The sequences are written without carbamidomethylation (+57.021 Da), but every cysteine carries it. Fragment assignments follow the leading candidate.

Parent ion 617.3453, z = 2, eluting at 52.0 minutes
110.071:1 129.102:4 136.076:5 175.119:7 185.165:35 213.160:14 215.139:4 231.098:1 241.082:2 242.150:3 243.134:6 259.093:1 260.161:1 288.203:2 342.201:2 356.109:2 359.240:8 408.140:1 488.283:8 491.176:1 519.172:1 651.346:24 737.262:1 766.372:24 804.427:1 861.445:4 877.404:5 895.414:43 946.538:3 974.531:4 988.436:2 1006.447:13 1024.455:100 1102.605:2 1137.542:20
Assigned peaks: y2 +QL 260.161; b7 804.427; b8 +G 861.445; b9 +I 974.531; b10 +Q 1102.605; y2-H2O 242.150; y2-NH3 243.134; a9 946.538; Y immonium 136.076
ID: GKKPTEYGIQL 0.85
Modified residues: none | Chemical formula: C56H92N14O17 | Share of listed intensity explained: 8% | Bond coverage: 4 of 10 | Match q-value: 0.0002 | Neutral mass: 1232.676 Da

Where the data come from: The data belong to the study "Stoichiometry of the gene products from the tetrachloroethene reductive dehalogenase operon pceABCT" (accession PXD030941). The protein sample was treated with trypsin for digestion. Spectrometer: Orbitrap Exploris 480.